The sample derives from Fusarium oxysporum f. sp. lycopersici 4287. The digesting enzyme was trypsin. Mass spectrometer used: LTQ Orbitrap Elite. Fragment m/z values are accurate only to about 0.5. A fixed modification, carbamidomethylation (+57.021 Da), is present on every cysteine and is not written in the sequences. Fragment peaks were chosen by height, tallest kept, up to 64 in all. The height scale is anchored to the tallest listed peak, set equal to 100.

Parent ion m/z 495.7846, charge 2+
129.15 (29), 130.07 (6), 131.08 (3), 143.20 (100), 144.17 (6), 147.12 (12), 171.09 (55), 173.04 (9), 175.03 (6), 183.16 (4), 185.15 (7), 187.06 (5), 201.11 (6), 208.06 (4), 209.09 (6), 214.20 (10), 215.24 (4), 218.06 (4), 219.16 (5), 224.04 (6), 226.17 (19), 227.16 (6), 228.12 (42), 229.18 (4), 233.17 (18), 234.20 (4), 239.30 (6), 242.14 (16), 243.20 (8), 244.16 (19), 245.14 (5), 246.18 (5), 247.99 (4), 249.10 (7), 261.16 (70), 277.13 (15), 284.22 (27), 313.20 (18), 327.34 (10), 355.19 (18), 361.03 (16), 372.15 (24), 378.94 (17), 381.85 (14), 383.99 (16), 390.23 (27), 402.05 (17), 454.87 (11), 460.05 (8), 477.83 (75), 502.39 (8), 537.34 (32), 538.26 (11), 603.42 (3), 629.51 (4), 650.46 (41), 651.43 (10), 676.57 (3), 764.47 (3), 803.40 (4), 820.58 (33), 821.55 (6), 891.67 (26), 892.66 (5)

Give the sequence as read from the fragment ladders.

The neutral mass is 989.555 Da for the 2+ precursor at m/z 495.7846.

y ladder (C-terminus first), start = water + proton (19.018):
y1 147.12: +128.10 = K/Q
y2 261.16: +114.04 = N
y3 390.23: +129.07 = E
y4 537.34: +147.11 = F
y5 650.46: +113.12 = L/I
y7 820.58: +170.12 = a gap (could be A + V, or G + L/I, in either order)
y8 891.67: +71.09 = A
Intact peptide (MH+) less the final y ion: 98.89 = V

b-ion ladder, read starting at the N-terminus, from a single proton (1.007):
b2 171.09: +170.08 = a gap (could be A + V, or G + L/I, in either order)
b3 228.12: +57.03 = G

The complement of y 650.46 lies 112.99 from b 228.12: L/I

The peptide comes out as VAGILFENK, calculated mass 989.555 Da. The mass differences alone cannot distinguish L from I or K from Q.

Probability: 99%
Interpreted peaks: 147.12 = y1, 261.16 = y2, 390.23 = y3, 537.34 = y4, 650.46 = y5, 820.58 = y7, 891.67 = y8, 171.09 = b2, 228.12 = b3, 129.15 = y1-H2O, 244.16 = y2-NH3, 372.15 = y3-H2O, 803.40 = y7-NH3, 143.20 = a2, 538.26 = y4 isotope, 651.43 = y5 isotope, 821.55 = y7 isotope, 892.66 = y8 isotope